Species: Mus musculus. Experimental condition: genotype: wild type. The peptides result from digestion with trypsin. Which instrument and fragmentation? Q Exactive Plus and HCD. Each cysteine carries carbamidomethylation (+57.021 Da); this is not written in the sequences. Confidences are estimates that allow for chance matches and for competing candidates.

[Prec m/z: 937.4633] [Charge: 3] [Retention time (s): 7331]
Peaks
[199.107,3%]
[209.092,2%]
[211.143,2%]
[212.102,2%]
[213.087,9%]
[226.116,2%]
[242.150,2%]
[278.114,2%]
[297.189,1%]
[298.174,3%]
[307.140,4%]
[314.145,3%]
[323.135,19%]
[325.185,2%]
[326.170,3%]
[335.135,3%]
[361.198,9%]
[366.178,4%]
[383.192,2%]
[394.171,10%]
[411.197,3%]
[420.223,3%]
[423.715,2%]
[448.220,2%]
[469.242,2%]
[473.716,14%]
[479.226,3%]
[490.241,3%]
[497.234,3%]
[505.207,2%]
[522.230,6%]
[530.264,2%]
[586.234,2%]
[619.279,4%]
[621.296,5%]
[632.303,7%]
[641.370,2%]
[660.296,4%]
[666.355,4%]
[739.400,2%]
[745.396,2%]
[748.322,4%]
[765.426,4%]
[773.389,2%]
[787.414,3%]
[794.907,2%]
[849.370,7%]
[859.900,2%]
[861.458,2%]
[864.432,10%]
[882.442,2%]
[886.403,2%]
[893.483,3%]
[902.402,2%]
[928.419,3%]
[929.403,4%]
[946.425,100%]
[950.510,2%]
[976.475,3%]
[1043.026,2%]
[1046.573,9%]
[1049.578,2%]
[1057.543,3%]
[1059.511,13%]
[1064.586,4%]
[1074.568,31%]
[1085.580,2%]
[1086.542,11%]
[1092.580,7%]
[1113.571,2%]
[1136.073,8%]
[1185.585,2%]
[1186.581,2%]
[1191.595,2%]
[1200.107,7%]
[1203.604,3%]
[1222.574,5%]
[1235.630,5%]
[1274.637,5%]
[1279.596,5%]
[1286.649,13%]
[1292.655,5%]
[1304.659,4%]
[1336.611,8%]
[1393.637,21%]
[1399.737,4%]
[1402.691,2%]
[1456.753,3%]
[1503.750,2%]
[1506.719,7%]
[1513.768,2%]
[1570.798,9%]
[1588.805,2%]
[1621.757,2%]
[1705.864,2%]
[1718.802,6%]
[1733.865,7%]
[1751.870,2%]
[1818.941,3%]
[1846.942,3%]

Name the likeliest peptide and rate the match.
EPNAQVSRPIPDIGGGYIPTEEEWR - near certain, 99%

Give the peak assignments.
m/z 946.425: y7
m/z 1074.568: b10-H2O
m/z 1393.637: y12
m/z 323.135: b3-H2O
m/z 473.716: y7++
m/z 1059.511: y8
m/z 1286.649: b12-H2O
m/z 1086.542: y19++
m/z 394.171: b4-H2O
m/z 864.432: b8-H2O
m/z 213.087: internal-PD
m/z 361.198: y2
m/z 1570.798: b16-H2O
m/z 1136.073: y20++
m/z 1336.611: y11
m/z 1092.580: b10
m/z 849.370: y6
m/z 1200.107: y21++
m/z 1506.719: y13
m/z 1733.865: b17-H2O
m/z 522.230: b5-H2O
m/z 1718.802: y15
m/z 1222.574: y9
m/z 621.296: b6-H2O
m/z 1292.655: y23++
m/z 1279.596: y10
m/z 1235.630: y22++
m/z 748.322: y5
m/z 619.279: y4
m/z 1399.737: b13-H2O
m/z 1304.659: b12
m/z 1064.586: a10
m/z 929.403: y7-NH3
m/z 660.296: y11-NH3++
m/z 411.197: internal-PNAQ
m/z 928.419: y7-H2O
m/z 1456.753: b14-H2O
m/z 490.241: y3
m/z 326.170: internal-IPD
m/z 335.135: internal-GGGY
m/z 314.145: internal-NAQ
m/z 199.107: a2
m/z 497.234: internal-PDIGGG
m/z 1846.942: b18-H2O
m/z 1191.595: y21-NH3++
m/z 212.102: internal-PN
m/z 882.442: b8
m/z 383.192: internal-PDIG
m/z 1588.805: b16
m/z 1621.757: y14
m/z 530.264: y8++
m/z 859.900: y15++
m/z 209.092: b2-H2O
m/z 1751.870: b17
m/z 1043.026: y18++
m/z 278.114: internal-GGY
m/z 586.234: internal-PTEEE
m/z 1513.768: b15-H2O
m/z 211.143: internal-PI
m/z 794.907: b16++

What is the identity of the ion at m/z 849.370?
The signal at m/z 849.370 corresponds to y6, namely the last 6 residues (TEEEWR), charge 1+.

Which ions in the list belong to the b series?
b8, b10, b12, b16 and b17.

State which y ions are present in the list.
y2, y3, y4, y5, y6, y7, y8, y9, y10, y11, y12, y13, y14, y15, y18, y19, y20, y21, y22 and y23.